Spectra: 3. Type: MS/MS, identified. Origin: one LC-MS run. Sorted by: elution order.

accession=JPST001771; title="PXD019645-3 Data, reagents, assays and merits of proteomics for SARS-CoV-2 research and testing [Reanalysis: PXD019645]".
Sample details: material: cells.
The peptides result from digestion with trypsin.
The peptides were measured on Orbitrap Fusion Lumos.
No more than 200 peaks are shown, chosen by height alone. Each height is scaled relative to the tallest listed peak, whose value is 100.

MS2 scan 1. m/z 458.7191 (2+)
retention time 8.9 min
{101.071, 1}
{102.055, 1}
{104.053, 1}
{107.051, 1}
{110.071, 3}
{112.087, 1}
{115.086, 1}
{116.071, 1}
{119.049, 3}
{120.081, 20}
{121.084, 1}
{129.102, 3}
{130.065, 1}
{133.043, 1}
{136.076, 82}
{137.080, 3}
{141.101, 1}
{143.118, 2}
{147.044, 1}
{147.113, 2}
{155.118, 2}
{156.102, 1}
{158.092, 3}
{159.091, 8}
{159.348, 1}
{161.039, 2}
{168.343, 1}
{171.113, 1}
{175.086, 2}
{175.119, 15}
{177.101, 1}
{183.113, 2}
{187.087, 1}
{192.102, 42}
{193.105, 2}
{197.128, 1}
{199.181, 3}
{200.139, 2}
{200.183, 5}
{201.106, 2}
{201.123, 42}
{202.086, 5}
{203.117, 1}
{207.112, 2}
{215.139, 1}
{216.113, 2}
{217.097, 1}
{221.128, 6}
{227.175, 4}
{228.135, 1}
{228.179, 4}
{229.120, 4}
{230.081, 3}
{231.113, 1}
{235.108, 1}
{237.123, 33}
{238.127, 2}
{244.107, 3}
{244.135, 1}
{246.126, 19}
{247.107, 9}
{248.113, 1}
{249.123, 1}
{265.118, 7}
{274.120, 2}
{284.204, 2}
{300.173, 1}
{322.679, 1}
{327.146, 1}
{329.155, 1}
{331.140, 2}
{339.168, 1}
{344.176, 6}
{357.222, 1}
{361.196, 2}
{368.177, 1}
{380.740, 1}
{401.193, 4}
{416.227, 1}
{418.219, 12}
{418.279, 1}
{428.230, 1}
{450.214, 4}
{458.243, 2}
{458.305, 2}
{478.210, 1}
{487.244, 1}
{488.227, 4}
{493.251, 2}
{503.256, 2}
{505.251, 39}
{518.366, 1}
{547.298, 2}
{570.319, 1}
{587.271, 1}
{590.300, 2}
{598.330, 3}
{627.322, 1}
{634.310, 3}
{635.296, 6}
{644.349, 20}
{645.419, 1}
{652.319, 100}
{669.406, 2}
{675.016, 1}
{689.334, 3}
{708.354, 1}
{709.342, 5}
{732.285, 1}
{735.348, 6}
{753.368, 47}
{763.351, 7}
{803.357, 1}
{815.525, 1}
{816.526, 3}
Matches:
1) YTFSGWR (very high)
Elemental formula: C44H57N11O11
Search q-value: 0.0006
Neutral mass: 915.424 Da
Explained peaks: 112.087 is imm(R-NH3), 120.081 is imm(F), 121.084 is imm(F) M+1, 136.076 is imm(Y), 137.080 is imm(Y) M+1, 158.092 is y1-NH3+, 159.091 is imm(W), 175.119 is y1+, 207.112 is int. FS-CO, 216.113 is int. GW-CO, 217.097 is int. FS-H2O, 221.128 is int. TF-CO, 231.113 is int. TF-H2O, 235.108 is int. FS, 237.123 is a2+, 238.127 is a2+ M+1, 244.107 is int. GW, 247.107 is b2-H2O+, 248.113 is b2-H2O+ M+1, 249.123 is int. TF, 265.118 is b2+, 331.140 is int. SGW, 361.196 is y2+, 401.193 is y3-NH3+, 418.219 is y3+, 478.210 is int. FSGW, 487.244 is y4-H2O+, 488.227 is y4-NH3+, 505.251 is y4+, 634.310 is y5-H2O+, 635.296 is y5-NH3+, 652.319 is y5+, 753.368 is y6+

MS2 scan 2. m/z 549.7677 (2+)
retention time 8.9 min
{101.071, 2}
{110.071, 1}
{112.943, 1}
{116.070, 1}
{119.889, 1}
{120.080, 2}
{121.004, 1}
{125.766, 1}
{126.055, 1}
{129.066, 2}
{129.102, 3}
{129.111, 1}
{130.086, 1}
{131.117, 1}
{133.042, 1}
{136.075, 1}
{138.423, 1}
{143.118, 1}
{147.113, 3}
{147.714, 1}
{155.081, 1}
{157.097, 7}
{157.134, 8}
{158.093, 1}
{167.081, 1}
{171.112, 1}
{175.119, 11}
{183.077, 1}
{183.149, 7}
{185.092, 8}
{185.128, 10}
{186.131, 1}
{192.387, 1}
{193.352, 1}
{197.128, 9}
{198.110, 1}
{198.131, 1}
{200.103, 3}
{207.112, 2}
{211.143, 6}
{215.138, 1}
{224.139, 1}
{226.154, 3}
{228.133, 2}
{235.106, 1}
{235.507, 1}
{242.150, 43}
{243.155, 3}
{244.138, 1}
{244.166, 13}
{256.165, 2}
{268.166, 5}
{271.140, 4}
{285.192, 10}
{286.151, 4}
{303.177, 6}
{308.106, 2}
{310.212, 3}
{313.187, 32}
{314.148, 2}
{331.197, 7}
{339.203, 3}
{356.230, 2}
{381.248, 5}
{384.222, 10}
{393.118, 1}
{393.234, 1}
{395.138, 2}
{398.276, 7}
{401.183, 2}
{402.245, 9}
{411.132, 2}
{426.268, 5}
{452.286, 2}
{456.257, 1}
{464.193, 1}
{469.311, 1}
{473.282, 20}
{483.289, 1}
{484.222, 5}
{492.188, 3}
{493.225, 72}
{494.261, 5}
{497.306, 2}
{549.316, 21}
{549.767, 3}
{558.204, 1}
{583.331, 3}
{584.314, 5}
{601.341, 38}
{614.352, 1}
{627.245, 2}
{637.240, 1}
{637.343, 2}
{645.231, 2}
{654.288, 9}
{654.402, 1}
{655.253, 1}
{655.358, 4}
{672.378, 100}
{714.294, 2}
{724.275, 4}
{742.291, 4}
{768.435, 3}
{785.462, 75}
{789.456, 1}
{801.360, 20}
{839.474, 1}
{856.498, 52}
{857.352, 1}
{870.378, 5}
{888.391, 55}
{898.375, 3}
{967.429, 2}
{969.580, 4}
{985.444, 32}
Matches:
1) IPSFC(cam)YSPK (very high)
Elemental formula: C51H75N11O14S
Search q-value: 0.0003
Neutral mass: 1097.521 Da
Explained peaks: 120.080 is imm(F), 129.102 is y1-H2O+, 130.086 is y1-NH3+, 133.042 is imm(C(cam)), 136.075 is imm(Y), 147.113 is y1+, 183.149 is a2+, 211.143 is b2+, 226.154 is y2-H2O+, 244.166 is y2+, 313.187 is y3-H2O+, 331.197 is y3+, 395.138 is int. SFC(cam), 401.183 is y6++, 411.132 is int. C(cam)YS, 484.222 is y8-H2O++, 492.188 is int. PSFC(cam), 493.225 is y8++, 494.261 is y4+, 549.767 is parent++, 558.204 is int. SFC(cam)Y, 654.288 is y5+, 655.253 is int. PSFC(cam)Y, 742.291 is int. PSFC(cam)YS, 801.360 is y6+, 870.378 is y7-H2O+, 888.391 is y7+, 967.429 is y8-H2O+, 985.444 is y8+

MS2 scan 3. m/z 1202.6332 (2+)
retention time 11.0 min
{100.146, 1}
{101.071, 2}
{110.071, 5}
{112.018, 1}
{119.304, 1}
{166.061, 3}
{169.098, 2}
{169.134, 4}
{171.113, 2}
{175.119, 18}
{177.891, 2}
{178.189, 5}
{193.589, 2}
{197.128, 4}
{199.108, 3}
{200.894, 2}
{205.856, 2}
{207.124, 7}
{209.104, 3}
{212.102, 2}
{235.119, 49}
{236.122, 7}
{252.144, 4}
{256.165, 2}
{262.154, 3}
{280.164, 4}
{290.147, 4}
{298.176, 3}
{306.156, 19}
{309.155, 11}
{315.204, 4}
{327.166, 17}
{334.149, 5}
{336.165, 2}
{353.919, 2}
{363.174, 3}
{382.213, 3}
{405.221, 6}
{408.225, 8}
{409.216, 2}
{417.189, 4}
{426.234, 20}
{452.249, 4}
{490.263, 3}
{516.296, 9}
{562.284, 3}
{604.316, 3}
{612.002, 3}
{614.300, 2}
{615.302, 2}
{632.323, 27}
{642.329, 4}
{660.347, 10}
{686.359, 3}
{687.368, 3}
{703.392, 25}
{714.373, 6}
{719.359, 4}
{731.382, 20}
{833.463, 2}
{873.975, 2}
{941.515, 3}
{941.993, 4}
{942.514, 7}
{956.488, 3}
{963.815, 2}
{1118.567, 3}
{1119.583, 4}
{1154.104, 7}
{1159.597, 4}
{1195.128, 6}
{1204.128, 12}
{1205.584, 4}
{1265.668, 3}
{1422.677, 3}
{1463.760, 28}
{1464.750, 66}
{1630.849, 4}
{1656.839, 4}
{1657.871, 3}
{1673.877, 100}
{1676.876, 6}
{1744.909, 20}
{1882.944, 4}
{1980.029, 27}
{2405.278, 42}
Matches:
1) VPTQPHAPIPTFGQTIQTTVDR (very high)
Elemental formula: C107H170N30O33
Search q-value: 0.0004
Neutral mass: 2403.252 Da
Explained peaks: 101.071 is imm(Q), 110.071 is imm(H), 169.134 is a2+, 175.119 is y1+, 197.128 is b2+, 280.164 is b3-H2O+, 290.147 is y2+, 298.176 is b3+, 306.156 is int. PHA, 309.155 is int. PTQ-H2O, 327.166 is int. PTQ, 408.225 is b4-H2O+, 409.216 is b4-NH3+, 426.234 is b4+, 490.263 is y4+, 516.296 is int. PHAPI, 642.329 is b6-H2O+, 660.347 is b6+, 703.392 is a7+, 719.359 is y6+, 731.382 is b7+, 941.515 is b9+, 1118.567 is y10+, 1265.668 is y11+, 1463.760 is y13+, 1656.839 is y15-NH3+, 1673.877 is y15+, 1744.909 is y16+